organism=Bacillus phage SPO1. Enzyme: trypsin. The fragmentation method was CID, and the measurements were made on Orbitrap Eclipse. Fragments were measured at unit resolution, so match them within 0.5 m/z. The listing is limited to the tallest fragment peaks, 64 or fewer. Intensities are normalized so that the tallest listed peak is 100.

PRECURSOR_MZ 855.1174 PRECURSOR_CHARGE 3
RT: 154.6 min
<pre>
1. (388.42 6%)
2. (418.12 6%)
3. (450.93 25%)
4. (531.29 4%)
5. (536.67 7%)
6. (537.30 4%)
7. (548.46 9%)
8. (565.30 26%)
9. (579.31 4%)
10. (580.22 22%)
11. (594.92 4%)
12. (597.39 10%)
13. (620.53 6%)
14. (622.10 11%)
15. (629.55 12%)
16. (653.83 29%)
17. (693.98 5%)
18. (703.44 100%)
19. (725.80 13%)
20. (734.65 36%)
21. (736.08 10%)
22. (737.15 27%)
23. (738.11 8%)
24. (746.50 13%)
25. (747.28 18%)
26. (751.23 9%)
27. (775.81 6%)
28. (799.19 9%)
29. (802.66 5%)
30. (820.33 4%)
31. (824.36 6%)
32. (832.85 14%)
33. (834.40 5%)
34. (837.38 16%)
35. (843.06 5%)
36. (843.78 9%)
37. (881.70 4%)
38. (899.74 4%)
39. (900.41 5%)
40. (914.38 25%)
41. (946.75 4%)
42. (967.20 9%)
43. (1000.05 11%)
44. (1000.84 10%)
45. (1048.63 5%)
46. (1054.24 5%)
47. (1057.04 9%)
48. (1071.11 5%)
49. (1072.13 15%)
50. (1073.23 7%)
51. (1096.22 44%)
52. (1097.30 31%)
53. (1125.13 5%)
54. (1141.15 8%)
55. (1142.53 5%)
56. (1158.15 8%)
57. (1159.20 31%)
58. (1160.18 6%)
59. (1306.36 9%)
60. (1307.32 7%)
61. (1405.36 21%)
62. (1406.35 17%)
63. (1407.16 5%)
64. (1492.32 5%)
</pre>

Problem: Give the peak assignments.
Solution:
y(1) +K[TMTpro]	450.93
y(2) +N	565.30
y(3) +G	622.10
y(4) +N	736.08
y(7) +GDY	1071.11
y(8) +S	1158.15
y(9)²⁺ +V	629.55
y(11)²⁺ +PL	734.65
y(12)²⁺ +E	799.19
b(1) +[TMTpro]-I	418.12
b(4) +LGY	751.23
b(6) +SE	967.20
b(7) +E	1096.22
b(7)²⁺	548.46
b(9) +PL	1306.36
b(9)²⁺	653.83
b(10) +V	1405.36
b(10)²⁺	703.44
b(11)²⁺ +S	747.28
b(13)²⁺ +GD	832.85
b(14)²⁺ +Y	914.38
b(16)²⁺ +NG	1000.05
b(17)²⁺ +N	1057.04
y(7)-NH3	1054.24
y(8)-NH3	1141.15
b(7) M+1	1097.30
b(9) M+1	1307.32
b(10) M+1	1406.35

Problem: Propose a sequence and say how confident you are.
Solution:
* [TMTpro]-ILGYSEEPLVSGDYNGNK[TMTpro] - 99%

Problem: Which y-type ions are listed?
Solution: y1, y2, y3, y4, y7, y8, y9, y11 and y12.

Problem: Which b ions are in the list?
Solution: b1, b4, b6, b7, b9, b10, b11, b13, b14, b16 and b17.